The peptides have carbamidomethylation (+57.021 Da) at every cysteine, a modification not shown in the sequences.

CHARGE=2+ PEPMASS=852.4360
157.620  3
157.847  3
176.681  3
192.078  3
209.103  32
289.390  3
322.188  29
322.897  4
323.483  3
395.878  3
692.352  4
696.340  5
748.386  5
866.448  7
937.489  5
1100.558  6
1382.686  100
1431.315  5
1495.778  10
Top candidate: AHLPANYAGIGPFGYR
Confidence: 0.90
Lower-ranked matches: none
PTMs: none
Molecular formula: C80H114N22O20
Precursor error: -0.3 ppm
Explained intensity: 86%
Bond coverage: 6 of 15
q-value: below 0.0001
Source protein: Bacterial membrane protein YfhO (FEAC_03120, A0A0D8FXK0)
Measured neutral mass: 1702.857 Da
Residues whose order the peaks leave open: A1-H2, P4-N6, G9-I10, G11-R16
Fragment ions: y(6) at 696.340, y(8) at 866.448, y(9) at 937.489, y(10) at 1100.558, y(13) at 1382.686, y(14) at 1495.778, y(14)++ at 748.386, b(2) at 209.103, b(3) at 322.188

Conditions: The biological material was derived from Ferrimicrobium acidiphilum DSM 19497. Conditions of this sample: strain: DSM 19497; material: cells. Protease used: trypsin. These are HCD spectra acquired on Orbitrap Fusion.